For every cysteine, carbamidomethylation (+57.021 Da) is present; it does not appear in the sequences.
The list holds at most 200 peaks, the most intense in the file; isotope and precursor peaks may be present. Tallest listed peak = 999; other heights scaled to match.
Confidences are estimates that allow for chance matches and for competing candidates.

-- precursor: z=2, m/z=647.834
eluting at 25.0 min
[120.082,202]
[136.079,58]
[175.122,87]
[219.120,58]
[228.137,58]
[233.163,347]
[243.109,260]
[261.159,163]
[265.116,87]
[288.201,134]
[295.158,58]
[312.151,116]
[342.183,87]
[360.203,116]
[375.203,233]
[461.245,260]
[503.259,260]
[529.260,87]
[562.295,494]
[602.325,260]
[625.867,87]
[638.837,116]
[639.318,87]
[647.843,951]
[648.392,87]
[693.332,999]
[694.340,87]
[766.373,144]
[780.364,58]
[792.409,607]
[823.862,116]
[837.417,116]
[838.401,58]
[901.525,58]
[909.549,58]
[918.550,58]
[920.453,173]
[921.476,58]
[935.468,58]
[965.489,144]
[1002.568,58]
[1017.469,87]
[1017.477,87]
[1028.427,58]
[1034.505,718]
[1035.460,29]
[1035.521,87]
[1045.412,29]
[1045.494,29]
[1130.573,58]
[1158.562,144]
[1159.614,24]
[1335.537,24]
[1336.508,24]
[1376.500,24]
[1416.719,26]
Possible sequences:
1. FINQVMTTGQR: very strong
Formula: C55H91N17O17S; Theoretical neutral mass: 1293.6500 Da; Matched intensity: 63%; Backbone bonds with an ion: 8 of 10; Precursor neutral mass: 1293.653 Da; Order not fixed by the main ion series: F1-I2, G9-Q10
Marked peaks:
120.082: F immonium
175.122: y(1)
233.163: a(2)
243.109: internal NQ
261.159: b(2)
360.203: y(3)
375.203: b(3)
461.245: y(4)
503.259: b(4)
562.295: y(5)
602.325: b(5)
638.837: p-H2O²⁺
639.318: p-NH3²⁺
693.332: y(6)
694.340: y(6) 13C
792.409: y(7)
920.453: y(8)
935.468: b(8)
1017.477: y(9)-NH3
1034.505: y(9)
1130.573: y(10)-NH3

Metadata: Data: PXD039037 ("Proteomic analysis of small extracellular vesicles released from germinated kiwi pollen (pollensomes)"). This sample is of Actinidia chinensis origin. Extracellular vesicles (pollensomes) were isolated from the medium of kiwi pollen germinated in vitro and profiled by proteomics. The aim was to characterise the vesicle proteome and its markers such as ALIX homolog. Sample conditions: material: extracellular vesicles from pollen; treatment: germinated pollen; medium: germination medium (10% sucrose, boric acid, calcium nitrate). Protein cleavage by trypsin. The mass spectrometer used for acquisition was TripleTOF 6600.